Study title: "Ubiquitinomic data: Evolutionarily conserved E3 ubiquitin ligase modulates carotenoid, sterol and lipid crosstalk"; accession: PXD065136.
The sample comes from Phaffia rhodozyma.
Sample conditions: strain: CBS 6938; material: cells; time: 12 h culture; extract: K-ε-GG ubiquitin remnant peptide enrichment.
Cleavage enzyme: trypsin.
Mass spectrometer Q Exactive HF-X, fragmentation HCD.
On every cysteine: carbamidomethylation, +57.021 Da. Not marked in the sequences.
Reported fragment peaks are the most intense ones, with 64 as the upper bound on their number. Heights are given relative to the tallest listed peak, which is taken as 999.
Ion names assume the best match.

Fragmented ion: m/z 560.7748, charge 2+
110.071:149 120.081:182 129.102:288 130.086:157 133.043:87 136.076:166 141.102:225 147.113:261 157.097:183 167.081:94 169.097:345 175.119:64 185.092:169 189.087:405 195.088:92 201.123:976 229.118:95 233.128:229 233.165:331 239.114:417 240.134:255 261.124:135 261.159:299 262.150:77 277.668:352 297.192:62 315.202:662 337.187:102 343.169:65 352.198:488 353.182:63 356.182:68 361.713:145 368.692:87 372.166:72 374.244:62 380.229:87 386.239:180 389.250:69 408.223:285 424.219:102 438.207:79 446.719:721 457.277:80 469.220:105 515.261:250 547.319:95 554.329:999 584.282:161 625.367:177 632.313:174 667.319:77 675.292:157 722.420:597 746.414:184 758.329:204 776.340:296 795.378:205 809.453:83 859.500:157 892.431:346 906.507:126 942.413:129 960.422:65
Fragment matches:
* 147.113 = y1
* 424.219 = y3
* 632.313 = y5
* 795.378 = y6
* 892.431 = y7
* 446.719 = y7²⁺
* 229.118 = b2
* 129.102 = y1-H2O
* 130.086 = y1-NH3
* 438.207 = y7-NH3²⁺
* 201.123 = a2
* 372.166 = internal YAH
* 469.220 = internal PYAH
* 110.071 = immonium H
* 136.076 = immonium Y
Candidate sequences:
1) DIPYAHYNK	firm
Monoisotopic mass: 1119.5349 Da; Share of listed intensity explained: 28%; Bonds covered: 5 of 8; Species: Phaffia rhodozyma; Observed mass: 1119.535 Da
Apparently also in the isolation window: THLYCTPSPAPAAPAK (3+, m/z 561.28): b2 239.114, y3 315.202, b3 352.198, y4 386.239, y5 457.277, b4 515.261, y6 554.329, y7 625.367, b5 675.292, y8 722.420, b6 776.340, y9 809.453, y10 906.507, b8 960.422